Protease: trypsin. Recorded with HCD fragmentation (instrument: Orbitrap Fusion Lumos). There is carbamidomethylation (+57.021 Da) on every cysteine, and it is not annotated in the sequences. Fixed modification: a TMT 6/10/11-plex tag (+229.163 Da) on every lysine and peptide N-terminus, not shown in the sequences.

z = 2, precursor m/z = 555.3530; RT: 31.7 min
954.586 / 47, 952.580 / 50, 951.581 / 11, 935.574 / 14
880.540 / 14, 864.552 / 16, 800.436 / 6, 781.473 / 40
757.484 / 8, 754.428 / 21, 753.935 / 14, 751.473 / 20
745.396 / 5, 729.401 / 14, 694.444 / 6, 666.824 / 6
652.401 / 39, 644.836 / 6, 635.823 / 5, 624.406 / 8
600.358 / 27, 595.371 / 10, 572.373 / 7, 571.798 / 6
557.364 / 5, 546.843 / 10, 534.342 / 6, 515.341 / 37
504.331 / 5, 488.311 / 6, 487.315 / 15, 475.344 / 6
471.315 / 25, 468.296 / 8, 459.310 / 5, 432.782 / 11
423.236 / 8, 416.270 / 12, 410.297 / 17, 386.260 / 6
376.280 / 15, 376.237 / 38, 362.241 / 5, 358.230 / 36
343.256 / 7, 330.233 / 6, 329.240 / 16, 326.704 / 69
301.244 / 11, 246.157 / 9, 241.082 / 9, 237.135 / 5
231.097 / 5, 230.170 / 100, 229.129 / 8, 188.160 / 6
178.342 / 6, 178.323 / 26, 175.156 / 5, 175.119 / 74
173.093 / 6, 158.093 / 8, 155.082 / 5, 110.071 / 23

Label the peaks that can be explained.
175.12 y1 +R | 246.16 y2 +A | 595.37 y5 +HVL | 694.44 y6 +V | 781.47 y7 +S | 329.24 b1 +V | 416.27 b2 +S | 515.34 b3 +V | 652.40 b4 +H | 326.70 b4++ | 751.47 b5 +V | 376.24 b5++ | 864.55 b6 +L | 432.78 b6++ | 935.57 b7 +A | 468.30 b7++ | 158.09 y1-NH3 | 229.13 y2-NH3 | 301.24 a1 | 624.41 a4 | 546.84 precursor-NH3++ | 237.14 internal-VH | 423.24 internal-SVHV | 110.07 imm(H) | 230.17 intact tag

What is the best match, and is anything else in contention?
VSVHVLAR (0.99)

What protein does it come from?
Insulin-degrading enzyme (IDE, P14735), residues 954 to 961.

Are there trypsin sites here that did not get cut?
There are none.

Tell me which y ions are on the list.
y1, y2, y5, y6 and y7.